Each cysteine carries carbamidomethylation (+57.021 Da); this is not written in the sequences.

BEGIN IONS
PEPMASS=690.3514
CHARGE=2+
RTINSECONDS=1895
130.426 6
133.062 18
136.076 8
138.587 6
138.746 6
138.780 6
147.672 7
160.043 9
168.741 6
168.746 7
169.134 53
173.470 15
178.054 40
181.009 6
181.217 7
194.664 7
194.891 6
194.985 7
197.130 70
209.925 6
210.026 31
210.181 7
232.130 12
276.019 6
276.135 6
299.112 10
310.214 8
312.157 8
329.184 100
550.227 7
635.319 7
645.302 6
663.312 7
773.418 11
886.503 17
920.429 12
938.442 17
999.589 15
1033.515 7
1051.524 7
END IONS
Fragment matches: 133.062 (y1 +N); 232.130 (y2 +V); 329.184 (y3 +P); 550.227 (b6); 663.312 (b7 +I); 938.442 (b10 +GFA); 1051.524 (b11 +I); 312.157 (y3-NH3); 645.302 (b7-H2O); 920.429 (b10-H2O); 1033.515 (b11-H2O); 635.319 (a7); 276.135 (int. GFA); 310.214 (int. IPV); 136.076 (immonium Y)
Putative peptide: SGGYQGIGFAIPVN - 90%
Mods: none; Chemical formula: C63H94N16O19; Mass error: +0.1 ppm; Intensity explained: 38%; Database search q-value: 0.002; From protein: Probable periplasmic serine endoprotease DegP-like (degP, Q1Q2D9); Protein positions: 277-290; Organism: Kuenenia stuttgartiensis; Cleavage: one end was not made by the enzyme

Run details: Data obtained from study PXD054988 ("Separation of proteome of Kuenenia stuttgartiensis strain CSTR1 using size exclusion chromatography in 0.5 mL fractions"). This sample is of Candidatus Kuenenia stuttgartensis origin. The digest was prepared with trypsin. Note that the data were acquired on Orbitrap Fusion with HCD fragmentation.